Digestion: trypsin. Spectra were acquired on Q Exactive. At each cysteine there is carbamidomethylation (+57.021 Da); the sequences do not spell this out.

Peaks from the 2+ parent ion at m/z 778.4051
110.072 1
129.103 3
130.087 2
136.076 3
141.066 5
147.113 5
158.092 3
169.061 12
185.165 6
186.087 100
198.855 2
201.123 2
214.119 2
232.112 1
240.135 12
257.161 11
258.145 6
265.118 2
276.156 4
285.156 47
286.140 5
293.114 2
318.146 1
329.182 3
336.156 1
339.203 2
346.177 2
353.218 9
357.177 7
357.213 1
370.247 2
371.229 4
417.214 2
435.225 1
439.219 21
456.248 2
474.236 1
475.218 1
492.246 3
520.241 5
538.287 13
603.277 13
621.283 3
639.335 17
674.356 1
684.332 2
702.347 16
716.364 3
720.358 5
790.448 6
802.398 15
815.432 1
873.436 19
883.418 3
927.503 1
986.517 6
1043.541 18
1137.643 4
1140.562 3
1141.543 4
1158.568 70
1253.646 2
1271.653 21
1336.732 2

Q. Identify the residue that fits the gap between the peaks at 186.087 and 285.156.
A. Gap of 99.069 observed, consistent with residue mass 99.068 for valine (V).

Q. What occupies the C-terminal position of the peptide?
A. That is lysine (K).

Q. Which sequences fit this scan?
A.
1. ANVIN(deam)GLAYTVYEK: near certain, 99%

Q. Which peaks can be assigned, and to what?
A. 129.103 y1-H2O+ | 130.087 y1-NH3+ | 136.076 immonium Y | 147.113 y1+ | 158.092 a2+ | 169.061 b2-NH3+ | 186.087 b2+ | 201.123 internal TV | 214.119 internal NV | 257.161 a3+ | 258.145 y2-H2O+ | 265.118 internal YT | 276.156 y2+ | 285.156 b3+ | 286.140 internal IN(deam)G | 293.114 internal YE | 318.146 internal AYT-H2O | 336.156 internal AYT | 357.177 internal N(deam)GLA | 435.225 internal AYTV | 439.219 y3+ | 538.287 y4+ | 639.335 y5+ | 802.398 y6+ | 873.436 y7+ | 986.517 y8+ | 1043.541 y9+ | 1140.562 y10-H2O+ | 1141.543 y10-NH3+ | 1158.568 y10+ | 1253.646 y11-H2O+ | 1271.653 y11+